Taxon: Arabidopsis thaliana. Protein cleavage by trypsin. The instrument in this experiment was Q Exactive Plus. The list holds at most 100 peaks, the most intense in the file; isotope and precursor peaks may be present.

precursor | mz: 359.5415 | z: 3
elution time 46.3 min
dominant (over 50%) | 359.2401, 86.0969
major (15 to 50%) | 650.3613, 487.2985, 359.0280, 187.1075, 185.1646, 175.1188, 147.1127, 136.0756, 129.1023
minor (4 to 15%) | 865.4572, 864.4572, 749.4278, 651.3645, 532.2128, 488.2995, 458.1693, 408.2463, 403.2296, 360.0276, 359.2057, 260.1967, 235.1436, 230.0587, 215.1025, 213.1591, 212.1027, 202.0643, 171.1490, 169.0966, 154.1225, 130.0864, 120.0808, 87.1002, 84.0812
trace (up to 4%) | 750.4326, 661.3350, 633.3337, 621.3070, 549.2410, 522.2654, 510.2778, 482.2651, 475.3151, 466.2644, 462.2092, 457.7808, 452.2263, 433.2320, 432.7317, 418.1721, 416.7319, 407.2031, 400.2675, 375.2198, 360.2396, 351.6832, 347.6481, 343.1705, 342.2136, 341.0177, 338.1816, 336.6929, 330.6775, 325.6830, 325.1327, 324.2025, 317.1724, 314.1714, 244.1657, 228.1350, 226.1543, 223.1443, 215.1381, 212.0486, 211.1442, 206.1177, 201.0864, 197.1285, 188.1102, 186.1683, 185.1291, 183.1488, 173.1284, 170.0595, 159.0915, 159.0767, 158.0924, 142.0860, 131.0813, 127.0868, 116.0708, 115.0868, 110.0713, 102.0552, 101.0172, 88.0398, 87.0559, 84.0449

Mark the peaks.
147.1127 y1
244.1657 y2
400.2675 y3
487.2985 y4
650.3613 y5
325.6830 y5^2
749.4278 y6
375.2198 y6^2
864.4572 y7
432.7317 y7^2
482.2651 y8^2
213.1591 b2
129.1023 y1-18
130.0864 y1-17
226.1543 y2-18
235.1436 y4-18^2
633.3337 y5-17
317.1724 y5-17^2
185.1646 a2
187.1075 int VD-28
215.1025 int VD
314.1714 int VDV
407.2031 int YSR
84.0812 Imm-K-17
86.0969 Imm-L/I
88.0398 Imm-D
136.0756 Imm-Y
87.1002 Imm-L/I+i
186.1683 a2+i
188.1102 int VD-28+i
433.2320 y7^2+i
488.2995 y4+i
651.3645 y5+i
750.4326 y6+i
865.4572 y7+i

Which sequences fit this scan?
IVDVYSRPK - 0.99

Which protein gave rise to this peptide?
Golgin candidate 6 (GC6, B0F9L4), residues 686 to 694 (not unique: other genes encoding it, 2).

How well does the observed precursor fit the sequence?
A theoretical m/z of 359.5415 puts the error at +0.1 ppm.